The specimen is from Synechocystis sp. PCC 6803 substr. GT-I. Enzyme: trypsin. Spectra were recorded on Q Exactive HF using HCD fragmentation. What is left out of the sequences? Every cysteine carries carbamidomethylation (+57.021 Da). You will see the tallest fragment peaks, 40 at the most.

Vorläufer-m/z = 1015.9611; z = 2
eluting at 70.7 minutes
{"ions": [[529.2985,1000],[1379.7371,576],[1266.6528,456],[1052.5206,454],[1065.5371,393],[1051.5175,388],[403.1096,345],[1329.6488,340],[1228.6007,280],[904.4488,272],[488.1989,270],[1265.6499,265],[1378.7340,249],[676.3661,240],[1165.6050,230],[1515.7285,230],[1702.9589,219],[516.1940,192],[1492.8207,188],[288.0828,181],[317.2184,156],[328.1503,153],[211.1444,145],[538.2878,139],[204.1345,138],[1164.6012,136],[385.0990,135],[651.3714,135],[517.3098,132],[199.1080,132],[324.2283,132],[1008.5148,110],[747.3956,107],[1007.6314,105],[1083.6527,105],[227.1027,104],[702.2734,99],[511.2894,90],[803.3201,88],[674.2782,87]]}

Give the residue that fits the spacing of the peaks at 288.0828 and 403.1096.
Difference 115.0268, in line with aspartate (D) (residue mass 115.0269).

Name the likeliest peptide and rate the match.
DN(deam)GDIWTYGGGFAFPDLGK
Confidence: 95%

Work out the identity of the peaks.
{"y5": 529.2985, "y11": 1065.5371, "b4": 403.1096, "y13": 1329.6488, "y12": 1228.6007, "a5": 488.1989, "y6": 676.3661, "y14": 1515.7285, "b5": 516.1940, "b3": 288.0828, "y3": 317.2184, "y2": 204.1345, "b4-H2O": 385.0990, "y10": 1008.5148, "b6": 702.2734, "y5-H2O": 511.2894, "b7": 803.3201, "a6": 674.2782}